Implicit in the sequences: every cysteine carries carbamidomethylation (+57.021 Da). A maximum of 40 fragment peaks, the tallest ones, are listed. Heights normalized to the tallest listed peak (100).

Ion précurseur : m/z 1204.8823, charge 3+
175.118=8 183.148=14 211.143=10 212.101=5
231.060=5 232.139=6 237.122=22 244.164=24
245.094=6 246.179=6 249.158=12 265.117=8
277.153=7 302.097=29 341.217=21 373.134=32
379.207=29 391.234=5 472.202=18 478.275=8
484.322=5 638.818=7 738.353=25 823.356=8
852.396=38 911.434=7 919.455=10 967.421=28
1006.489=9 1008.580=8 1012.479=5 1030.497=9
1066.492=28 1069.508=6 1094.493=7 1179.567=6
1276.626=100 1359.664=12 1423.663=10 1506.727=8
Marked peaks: y1 (175.118), int PI-CO (183.148), int PI (211.143), int NP (212.101), b2 (231.060), y2 (232.139), int M[Oxidation]P (245.094), b3 (302.097), b4 (373.134), y3 (379.207), b5 (472.202), y11++ (638.818), y6 (738.353), y7 (852.396), y8 (967.421), y9 (1066.492), y10 (1179.567), y11 (1276.626), y12-CH4SO (1359.664), y12 (1423.663), y13-CH4SO (1506.727)
Top candidate: DDAAVYDLGNGTSVISTTDFFM[Oxidation]PIVDNPFDFGR
P(correct): 0.90
Modifications: oxidation on M22; Chemical formula: C161H234N38O55S; Explained intensity: 69%; Backbone bonds with an ion: 14 of 32; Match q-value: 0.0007; Neutral mass: 3611.625 Da; Order not shown by the fragments: Y6-F21, P28-D30

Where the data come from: The digesting enzyme was trypsin. Acquisition details: instrument Orbitrap Fusion Lumos, fragmentation HCD.